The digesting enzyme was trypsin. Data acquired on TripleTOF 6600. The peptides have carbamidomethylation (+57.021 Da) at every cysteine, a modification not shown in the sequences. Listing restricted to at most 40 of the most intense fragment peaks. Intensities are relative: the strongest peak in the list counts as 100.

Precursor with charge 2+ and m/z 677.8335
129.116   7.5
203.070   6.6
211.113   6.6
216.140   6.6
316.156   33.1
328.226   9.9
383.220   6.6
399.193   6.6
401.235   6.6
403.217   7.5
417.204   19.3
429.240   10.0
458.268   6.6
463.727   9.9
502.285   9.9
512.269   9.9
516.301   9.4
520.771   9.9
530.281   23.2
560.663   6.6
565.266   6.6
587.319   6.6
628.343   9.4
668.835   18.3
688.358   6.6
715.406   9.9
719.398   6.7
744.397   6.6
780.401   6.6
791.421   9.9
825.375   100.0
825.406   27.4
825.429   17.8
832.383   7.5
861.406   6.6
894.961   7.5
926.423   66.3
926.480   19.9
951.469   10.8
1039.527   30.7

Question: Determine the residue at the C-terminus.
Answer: R, that is, arginine.

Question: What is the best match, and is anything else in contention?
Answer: SDLLTPYFNER
Conf.: 95%
Not ruled out: nothing close

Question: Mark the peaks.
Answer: 129.116 is imm(R), 203.070 is b2, 316.156 is b3, 328.226 is LLT internal, 429.240 is b4, 463.727 is y7^2+, 512.269 is b5-H2O, 530.281 is b5, 565.266 is y4, 668.835 is precursor-H2O^2+, 825.375 is y6, 926.423 is y7, 1039.527 is y8

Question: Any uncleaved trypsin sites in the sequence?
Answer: None.

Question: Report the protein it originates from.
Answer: C2 domain-containing protein (T265_13172, A0A074ZSL3), residues 288 to 298.

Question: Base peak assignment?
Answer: That's y6 at m/z 825.375, in other words the last 6 residues (PYFNER), charge 1+.

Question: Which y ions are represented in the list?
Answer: y4, y6, y7 and y8.